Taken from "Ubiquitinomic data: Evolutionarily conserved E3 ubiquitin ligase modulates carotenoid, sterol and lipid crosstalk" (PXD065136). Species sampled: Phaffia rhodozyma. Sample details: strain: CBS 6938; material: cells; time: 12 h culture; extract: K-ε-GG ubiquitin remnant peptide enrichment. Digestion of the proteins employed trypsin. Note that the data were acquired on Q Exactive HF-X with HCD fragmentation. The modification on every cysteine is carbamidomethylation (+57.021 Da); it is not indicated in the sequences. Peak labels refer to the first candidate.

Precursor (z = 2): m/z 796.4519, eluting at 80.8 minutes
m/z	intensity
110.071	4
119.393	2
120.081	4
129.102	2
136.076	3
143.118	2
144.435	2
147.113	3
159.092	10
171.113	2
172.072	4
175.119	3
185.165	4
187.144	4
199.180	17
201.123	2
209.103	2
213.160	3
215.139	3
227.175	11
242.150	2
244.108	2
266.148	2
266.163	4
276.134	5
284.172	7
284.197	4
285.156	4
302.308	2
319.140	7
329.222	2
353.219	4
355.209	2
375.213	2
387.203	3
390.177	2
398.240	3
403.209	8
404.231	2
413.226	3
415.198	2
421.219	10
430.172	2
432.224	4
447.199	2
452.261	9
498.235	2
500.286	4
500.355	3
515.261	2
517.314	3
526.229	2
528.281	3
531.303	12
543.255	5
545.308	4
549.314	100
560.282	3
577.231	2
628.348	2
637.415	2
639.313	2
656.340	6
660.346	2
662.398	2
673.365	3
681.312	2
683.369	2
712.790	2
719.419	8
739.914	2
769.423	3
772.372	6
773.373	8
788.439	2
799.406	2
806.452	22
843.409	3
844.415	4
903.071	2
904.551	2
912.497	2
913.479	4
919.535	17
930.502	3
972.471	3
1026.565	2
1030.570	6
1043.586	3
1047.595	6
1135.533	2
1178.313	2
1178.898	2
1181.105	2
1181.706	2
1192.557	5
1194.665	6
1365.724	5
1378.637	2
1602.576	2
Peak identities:
ion	m/z
y1+ +K	147.113
y2+ +H	284.172
y3+ +A	355.209
y4+ +P	452.261
y5+ +P	549.314
y6+ +I	662.398
y7+ +G	719.419
y8+ +S	806.452
y9+ +L	919.535
y10+ +Q	1047.595
y11+ +F	1194.665
y13+ +GN	1365.724
y13++	683.369
y14++ +L	739.914
b2+ +LL	227.175
b3+ +G	284.197
b4+ +N	398.240
b5+ +F	545.308
b6+ +Q	673.365
b9+ +LSG	930.502
b10+ +I	1043.586
y1-H2O+	129.102
y2-H2O+	266.163
y8-H2O+	788.439
y10-NH3+	1030.570
b5-NH3+	528.281
b6-NH3+	656.340
b7-NH3+	769.423
b9-H2O+	912.497
b9-NH3+	913.479
b10-NH3+	1026.565
a2+	199.180
a5+	517.314
internal-LG-CO	143.118
internal-LG	171.113
internal-GN	172.072
internal-LS	201.123
internal-AH	209.103
internal-QL	242.150
internal-PPA	266.148
internal-FQ	276.134
internal-LGN	285.156
internal-GNF	319.140
internal-NFQ	390.177
internal-PPAH	403.209
internal-LGNF	432.224
internal-GNFQ	447.199
immonium H	110.071
immonium F	120.081
Ranking:
1. LLGNFQLSGIPPAHK, 0.99
PTMs: none; Error: +0.7 ppm; Matched intensity: 67%; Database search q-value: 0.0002; Protein's organism: Phaffia rhodozyma; Observed mass: 1590.889 Da